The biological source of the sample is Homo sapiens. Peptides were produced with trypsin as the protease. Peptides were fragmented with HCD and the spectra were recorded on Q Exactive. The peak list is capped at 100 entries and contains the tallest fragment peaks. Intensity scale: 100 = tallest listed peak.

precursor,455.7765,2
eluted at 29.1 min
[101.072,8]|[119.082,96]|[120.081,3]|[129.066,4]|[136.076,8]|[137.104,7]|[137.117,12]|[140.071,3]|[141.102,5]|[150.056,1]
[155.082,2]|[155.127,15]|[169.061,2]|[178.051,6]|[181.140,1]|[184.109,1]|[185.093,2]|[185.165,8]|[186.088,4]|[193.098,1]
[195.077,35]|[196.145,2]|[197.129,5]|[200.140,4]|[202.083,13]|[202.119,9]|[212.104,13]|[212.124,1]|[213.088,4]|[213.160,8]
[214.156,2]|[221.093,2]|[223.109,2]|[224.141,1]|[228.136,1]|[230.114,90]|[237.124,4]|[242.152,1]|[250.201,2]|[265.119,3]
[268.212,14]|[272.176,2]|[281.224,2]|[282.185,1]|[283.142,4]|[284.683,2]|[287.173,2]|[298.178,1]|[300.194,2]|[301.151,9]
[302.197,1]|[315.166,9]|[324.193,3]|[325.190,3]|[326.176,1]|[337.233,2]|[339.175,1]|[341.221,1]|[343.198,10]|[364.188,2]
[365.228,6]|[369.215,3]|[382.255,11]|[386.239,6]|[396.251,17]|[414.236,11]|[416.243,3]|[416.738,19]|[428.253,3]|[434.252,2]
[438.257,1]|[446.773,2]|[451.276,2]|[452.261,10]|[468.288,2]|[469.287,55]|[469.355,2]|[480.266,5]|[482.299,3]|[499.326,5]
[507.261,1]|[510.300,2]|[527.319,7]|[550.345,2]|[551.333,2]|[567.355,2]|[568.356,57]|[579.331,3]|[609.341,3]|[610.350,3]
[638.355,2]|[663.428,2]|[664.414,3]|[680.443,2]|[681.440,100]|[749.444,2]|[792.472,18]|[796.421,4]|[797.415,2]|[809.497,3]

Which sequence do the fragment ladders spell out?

Precursor (2+) at m/z 455.7765: neutral mass 909.538 Da.

y fragments, read from the C-terminus, starting with one water and one proton (19.018):
y1 155.127: +136.109 = K(+8.01)
y2 268.212: +113.085 = L/I
y3 382.255: +114.043 = N
y4 469.287: +87.032 = S
y5 568.356: +99.069 = V
y6 681.440: +113.084 = L/I
y7 809.497: +128.057 = Q
Subtracting the last y ion from MH+: 101.05 = T

b series | from N-terminus | start H+ (1.007):
b2 230.114: +229.107 = tentatively Q + T, order unknown
b3 343.198: +113.084 = L/I

Result: TQLVSNLK(+8.01), 909.537 Da (calculated). The mass differences alone cannot distinguish L from I.

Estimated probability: 99%
Ion assignments: y1+ 155.127, y2+ 268.212, y3+ 382.255, y4+ 469.287, y5+ 568.356, y5++ 284.683, y6+ 681.440, y6++ 341.221, y7+ 809.497, b2+ 230.114, b3+ 343.198, y1-H2O+ 137.117, y2-H2O+ 250.201, y3-NH3+ 365.228, y4-H2O+ 451.276, y4-NH3+ 452.261, y5-H2O+ 550.345, y5-NH3+ 551.333, y6-H2O+ 663.428, y6-NH3+ 664.414, y7-NH3+ 792.472, y7-H2O++ 396.251, b2-H2O+ 212.104, b2-NH3+ 213.088, b3-H2O+ 325.190, b3-NH3+ 326.176, a2+ 202.119, precursor-H2O++ 446.773, int LV-CO 185.165, int NL-CO 200.140, int SN 202.083, int LV 213.160, int QL-CO 214.156, int NL 228.136, int QL 242.152, int VSN-H2O 283.142, int LVS 300.194, int VSN 301.151, int SNL 315.166, int LVSN 414.236, int QLVS 428.253, Imm-Q 101.072